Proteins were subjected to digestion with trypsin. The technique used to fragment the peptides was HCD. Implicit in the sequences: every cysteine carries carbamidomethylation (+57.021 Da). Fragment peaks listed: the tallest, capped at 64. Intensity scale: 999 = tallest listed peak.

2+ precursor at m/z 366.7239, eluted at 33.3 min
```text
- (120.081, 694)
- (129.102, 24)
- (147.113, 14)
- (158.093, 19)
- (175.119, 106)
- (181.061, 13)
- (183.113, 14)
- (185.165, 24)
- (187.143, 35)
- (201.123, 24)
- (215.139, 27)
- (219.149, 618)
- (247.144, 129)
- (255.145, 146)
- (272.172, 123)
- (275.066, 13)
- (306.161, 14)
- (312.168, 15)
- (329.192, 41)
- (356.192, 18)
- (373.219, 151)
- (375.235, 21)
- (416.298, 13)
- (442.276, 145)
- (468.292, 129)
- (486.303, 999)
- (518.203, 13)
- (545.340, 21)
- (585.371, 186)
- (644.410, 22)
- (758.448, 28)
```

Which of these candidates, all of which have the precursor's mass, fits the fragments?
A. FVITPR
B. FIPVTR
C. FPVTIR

A

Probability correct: 0.99
Fragment assignments: 120.081 -> imm F, 158.093 -> y1-NH3, 175.119 -> y1, 187.143 -> internal-IT-CO, 215.139 -> internal-IT, 219.149 -> a2, 247.144 -> b2, 255.145 -> y2-NH3, 272.172 -> y2, 356.192 -> y3-NH3, 373.219 -> y3, 468.292 -> y4-H2O, 486.303 -> y4, 585.371 -> y5